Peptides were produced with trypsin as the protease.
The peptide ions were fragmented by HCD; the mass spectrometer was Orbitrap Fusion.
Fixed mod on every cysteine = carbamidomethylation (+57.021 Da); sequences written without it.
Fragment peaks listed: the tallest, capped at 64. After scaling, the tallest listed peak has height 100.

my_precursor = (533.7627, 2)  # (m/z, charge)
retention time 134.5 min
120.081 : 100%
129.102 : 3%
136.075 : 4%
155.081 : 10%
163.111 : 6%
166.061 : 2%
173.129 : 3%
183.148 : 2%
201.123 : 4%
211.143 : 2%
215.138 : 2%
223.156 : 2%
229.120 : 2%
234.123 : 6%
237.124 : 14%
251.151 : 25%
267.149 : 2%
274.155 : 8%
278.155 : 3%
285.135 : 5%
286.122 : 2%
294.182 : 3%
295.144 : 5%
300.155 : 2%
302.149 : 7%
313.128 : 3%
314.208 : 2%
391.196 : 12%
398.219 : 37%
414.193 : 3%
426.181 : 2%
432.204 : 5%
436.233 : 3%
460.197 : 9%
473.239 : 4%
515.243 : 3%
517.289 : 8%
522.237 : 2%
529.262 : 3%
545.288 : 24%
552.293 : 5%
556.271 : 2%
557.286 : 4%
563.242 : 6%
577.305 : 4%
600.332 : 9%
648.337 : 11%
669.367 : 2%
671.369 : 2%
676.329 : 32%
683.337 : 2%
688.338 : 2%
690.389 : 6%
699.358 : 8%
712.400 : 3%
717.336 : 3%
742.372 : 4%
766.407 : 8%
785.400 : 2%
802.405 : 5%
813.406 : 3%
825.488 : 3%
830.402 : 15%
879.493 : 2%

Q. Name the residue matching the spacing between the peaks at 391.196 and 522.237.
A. Gap 131.041: methionine (M), residue mass 131.040.

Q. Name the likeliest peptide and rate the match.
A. LHFFMPGFA
Confidence in the match: 95%

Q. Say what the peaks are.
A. 120.081 = imm. F; 398.219 = b(3); 676.329 = b(5); 251.151 = b(2); 545.288 = b(4); 830.402 = b(7); 237.124 = y(2); 391.196 = y(4); 648.337 = a(5); 155.081 = int PG; 517.289 = a(4); 302.149 = int PGF; 563.242 = int HFFM; 285.135 = int HF; 802.405 = a(7); 295.144 = int FF; 432.204 = int HFF; 522.237 = y(5); 286.122 = int MPG; 267.149 = int FF-CO; 223.156 = a(2)

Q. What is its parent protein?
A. Tubulin beta-3 chain (TUBB3, Q13509), residues 263 to 271; it is shared, with other genes numbering 9.

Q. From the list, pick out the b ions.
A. b2, b3, b4, b5 and b7.